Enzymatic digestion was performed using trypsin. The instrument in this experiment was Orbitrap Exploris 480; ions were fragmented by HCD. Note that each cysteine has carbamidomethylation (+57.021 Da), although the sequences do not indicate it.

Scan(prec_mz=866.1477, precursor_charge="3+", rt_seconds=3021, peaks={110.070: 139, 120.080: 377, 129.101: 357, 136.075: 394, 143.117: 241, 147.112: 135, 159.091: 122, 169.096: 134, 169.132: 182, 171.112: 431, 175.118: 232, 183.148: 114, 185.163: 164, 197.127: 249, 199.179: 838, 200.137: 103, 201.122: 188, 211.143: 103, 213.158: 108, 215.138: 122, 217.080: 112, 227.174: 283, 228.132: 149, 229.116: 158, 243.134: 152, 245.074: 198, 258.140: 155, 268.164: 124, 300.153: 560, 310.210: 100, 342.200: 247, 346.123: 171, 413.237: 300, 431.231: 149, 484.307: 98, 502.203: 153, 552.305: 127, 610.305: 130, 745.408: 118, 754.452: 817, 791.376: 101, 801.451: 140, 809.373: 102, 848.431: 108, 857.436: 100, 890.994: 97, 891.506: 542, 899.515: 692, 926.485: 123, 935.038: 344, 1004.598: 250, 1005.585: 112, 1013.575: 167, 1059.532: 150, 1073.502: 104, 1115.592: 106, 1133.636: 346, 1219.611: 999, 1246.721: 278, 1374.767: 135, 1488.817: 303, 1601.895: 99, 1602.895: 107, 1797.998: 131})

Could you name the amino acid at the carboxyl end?
R, that is, arginine.

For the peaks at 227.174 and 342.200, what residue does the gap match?
Peak-to-peak difference 115.026; matches aspartate (D), residue mass 115.027.

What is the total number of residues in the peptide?
It contains 23 residues.

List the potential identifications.
LIDETGVAPVINQIELHPLLQQR (high, 90%)

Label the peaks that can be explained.
m/z 110.07: immonium H
m/z 143.12: int. VA-CO
m/z 169.10: int. AP
m/z 169.13: int. PV-CO
m/z 171.11: int. VA
m/z 175.12: y1
m/z 183.15: int. PL-CO
m/z 185.16: int. VI-CO
m/z 197.13: int. PV
m/z 199.18: a2
m/z 200.14: int. IN-CO
m/z 201.12: int. ID-CO
m/z 211.14: int. PL
m/z 213.16: int. VI
m/z 215.14: int. IE-CO
m/z 217.08: int. DE-CO
m/z 227.17: b2
m/z 228.13: int. IN
m/z 229.12: int. ID
m/z 243.13: int. IE
m/z 245.07: int. DE
m/z 268.16: int. VAP
m/z 310.21: int. PVI
m/z 342.20: b3
m/z 346.12: int. DET
m/z 431.23: y3
m/z 754.45: y6
m/z 801.45: y13²⁺
m/z 890.99: y15-NH3²⁺
m/z 891.51: y7
m/z 899.52: y15²⁺
m/z 935.04: y16²⁺
m/z 1004.60: y8
m/z 1133.64: y9
m/z 1246.72: y10
m/z 1374.77: y11
m/z 1488.82: y12
m/z 1601.90: y13
m/z 1602.90: y13 iso1
m/z 1798.00: y15

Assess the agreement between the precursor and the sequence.
The error is -6.6 ppm relative to the theoretical m/z of 866.1534.

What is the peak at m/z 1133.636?
The peak at m/z 1133.636 is assigned to y9, which represents the last 9 residues (ELHPLLQQR), charge 1+.

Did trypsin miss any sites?
There are none.

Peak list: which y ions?
y1, y3, y6, y7, y8, y9, y10, y11, y12, y13, y15 and y16.